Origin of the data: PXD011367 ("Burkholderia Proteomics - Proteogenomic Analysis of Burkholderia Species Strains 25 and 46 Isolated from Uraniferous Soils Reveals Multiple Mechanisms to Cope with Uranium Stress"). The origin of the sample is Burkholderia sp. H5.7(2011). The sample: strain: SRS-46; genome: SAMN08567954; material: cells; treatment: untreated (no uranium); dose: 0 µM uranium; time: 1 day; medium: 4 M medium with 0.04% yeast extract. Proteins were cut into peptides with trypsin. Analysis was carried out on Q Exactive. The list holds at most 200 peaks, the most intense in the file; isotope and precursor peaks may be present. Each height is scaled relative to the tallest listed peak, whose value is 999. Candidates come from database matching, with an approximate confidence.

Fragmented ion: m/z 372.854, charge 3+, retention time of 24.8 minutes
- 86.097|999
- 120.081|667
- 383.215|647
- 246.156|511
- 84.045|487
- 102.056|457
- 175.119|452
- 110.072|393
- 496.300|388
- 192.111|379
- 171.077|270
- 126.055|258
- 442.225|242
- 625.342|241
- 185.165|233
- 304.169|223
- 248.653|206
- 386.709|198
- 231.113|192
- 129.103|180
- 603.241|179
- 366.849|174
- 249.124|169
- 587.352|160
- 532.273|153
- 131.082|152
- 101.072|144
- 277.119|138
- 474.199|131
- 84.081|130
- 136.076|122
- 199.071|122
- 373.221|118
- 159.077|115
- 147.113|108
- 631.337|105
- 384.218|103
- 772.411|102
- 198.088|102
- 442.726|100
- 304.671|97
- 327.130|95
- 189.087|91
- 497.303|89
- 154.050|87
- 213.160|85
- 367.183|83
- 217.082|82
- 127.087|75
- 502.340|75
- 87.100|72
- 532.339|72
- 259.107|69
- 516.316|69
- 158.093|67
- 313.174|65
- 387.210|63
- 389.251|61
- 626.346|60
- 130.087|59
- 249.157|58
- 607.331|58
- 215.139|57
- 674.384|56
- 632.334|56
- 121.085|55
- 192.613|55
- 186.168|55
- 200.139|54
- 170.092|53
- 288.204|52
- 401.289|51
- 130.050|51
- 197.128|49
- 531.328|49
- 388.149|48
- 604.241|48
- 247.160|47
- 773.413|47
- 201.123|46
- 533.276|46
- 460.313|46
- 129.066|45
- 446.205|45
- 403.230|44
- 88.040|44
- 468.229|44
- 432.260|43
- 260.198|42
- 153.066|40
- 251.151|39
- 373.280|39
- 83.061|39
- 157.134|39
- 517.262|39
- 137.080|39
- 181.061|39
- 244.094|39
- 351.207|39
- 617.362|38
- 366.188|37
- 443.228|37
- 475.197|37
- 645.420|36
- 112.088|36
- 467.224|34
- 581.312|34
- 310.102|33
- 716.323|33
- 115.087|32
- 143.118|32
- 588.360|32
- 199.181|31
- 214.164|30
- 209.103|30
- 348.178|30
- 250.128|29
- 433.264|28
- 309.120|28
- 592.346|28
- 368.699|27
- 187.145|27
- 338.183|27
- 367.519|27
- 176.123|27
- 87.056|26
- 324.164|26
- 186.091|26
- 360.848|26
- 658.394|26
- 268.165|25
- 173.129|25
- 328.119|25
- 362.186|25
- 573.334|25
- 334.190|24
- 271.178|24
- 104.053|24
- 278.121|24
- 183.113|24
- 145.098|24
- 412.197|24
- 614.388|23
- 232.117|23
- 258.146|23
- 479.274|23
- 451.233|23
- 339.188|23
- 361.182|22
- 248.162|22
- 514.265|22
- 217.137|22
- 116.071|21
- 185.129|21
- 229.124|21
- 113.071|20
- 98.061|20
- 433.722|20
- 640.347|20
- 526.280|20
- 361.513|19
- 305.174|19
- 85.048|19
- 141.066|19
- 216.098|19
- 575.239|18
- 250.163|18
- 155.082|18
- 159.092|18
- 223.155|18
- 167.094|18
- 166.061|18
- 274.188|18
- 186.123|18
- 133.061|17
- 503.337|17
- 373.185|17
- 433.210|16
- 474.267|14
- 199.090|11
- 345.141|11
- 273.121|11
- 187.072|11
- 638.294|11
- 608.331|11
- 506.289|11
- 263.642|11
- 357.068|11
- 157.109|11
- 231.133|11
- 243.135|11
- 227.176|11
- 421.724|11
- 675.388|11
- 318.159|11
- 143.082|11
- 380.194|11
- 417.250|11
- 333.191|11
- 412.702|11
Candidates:
- QSEFELHAR [0.99]
Modified residues: none
Molecular formula: C48H73N15O16
Theoretical neutral mass: 1115.5360 Da
Backbone bonds with an ion: 7 of 8
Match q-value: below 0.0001
Explained peaks:
84.045,imm. E-H2O
85.048,imm. E-H2O 13C
86.097,imm. L/I
87.100,imm. L/I 13C
101.072,a1
102.056,imm. E
110.072,imm. H
112.088,imm. R-NH3
120.081,imm. F
121.085,imm. F 13C
157.109,y1-H2O
158.093,y1-NH3
175.119,y1
176.123,y1 13C
189.087,internal-SE-CO
192.111,y3++
192.613,y3++ 13C
198.088,b2-H2O
199.071,b2-NH3
199.090,b2-H2O 13C
209.103,internal-HA
215.139,internal-EL-CO
216.098,b2
217.082,internal-SE
223.155,internal-LH-CO
243.135,internal-EL
246.156,y2
247.160,y2 13C
248.653,y4++
249.124,internal-EF-CO
249.157,y4++ 13C
250.128,internal-EF-CO 13C
251.151,internal-LH
259.107,internal-EF-H2O
277.119,internal-EF
278.121,internal-EF 13C
304.169,y5-H2O++
304.671,y5-H2O++ 13C
305.174,y5-H2O++ 13C2
313.174,y5++
327.130,b3-H2O
345.141,b3
362.186,internal-ELH-H2O
366.188,y3-NH3
366.849,precursor-H2O+++
367.183,precursor-H2O+++ 13C
367.519,precursor-H2O+++ 13C2
380.194,internal-ELH
383.215,y3
384.218,y3 13C
386.709,y6++
387.210,y6++ 13C
442.225,y7-H2O++
442.726,y7-H2O++ 13C
443.228,y7-H2O++ 13C2
451.233,y7++
474.199,b4-H2O
479.274,y4-NH3
496.300,y4
497.303,y4 13C
603.241,b5-H2O
604.241,b5-H2O 13C
607.331,y5-H2O
608.331,y5-H2O 13C
625.342,y5
626.346,y5 13C
716.323,b6-H2O
772.411,y6
773.413,y6 13C